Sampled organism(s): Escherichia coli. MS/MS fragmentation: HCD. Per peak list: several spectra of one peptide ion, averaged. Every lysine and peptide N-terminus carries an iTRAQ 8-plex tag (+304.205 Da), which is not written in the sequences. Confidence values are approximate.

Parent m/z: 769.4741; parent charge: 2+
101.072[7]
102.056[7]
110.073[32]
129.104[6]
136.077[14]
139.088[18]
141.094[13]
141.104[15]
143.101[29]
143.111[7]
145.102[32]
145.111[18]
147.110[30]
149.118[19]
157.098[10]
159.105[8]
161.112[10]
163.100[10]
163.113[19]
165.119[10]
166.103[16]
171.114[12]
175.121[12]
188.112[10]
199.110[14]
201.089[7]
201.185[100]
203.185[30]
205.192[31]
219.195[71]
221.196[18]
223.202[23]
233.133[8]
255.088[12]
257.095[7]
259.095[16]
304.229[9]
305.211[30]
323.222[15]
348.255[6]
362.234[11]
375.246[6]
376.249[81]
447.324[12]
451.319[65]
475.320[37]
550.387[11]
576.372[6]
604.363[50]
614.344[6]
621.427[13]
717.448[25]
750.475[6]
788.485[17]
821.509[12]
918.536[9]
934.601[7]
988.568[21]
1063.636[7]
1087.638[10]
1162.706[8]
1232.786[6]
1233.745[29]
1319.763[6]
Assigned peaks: [(451.319, "y1 +K"), (550.387, "y2 +V"), (621.427, "y3 +A"), (750.475, "y4 +E"), (821.509, "y5 +A"), (934.601, "y6 +I"), (1063.636, "y7 +E"), (1162.706, "y8 +V"), (376.249, "b1 +A"), (475.320, "b2 +V"), (604.363, "b3 +E"), (717.448, "b4 +I"), (788.485, "b5 +A"), (988.568, "b7 +EA"), (1087.638, "b8 +V"), (348.255, "a1"), (447.324, "a2"), (576.372, "a3"), (102.056, "Imm-E"), (305.211, "intact tag")]
Possible sequences: {"AVEIAEAVK": "99%"}
PTMs: only the fixed ones; Calculated monoisotopic mass: 1536.9337 Da; Matched intensity: 35%; Backbone bonds with an ion: 8 of 8; Stretches of unproven order: none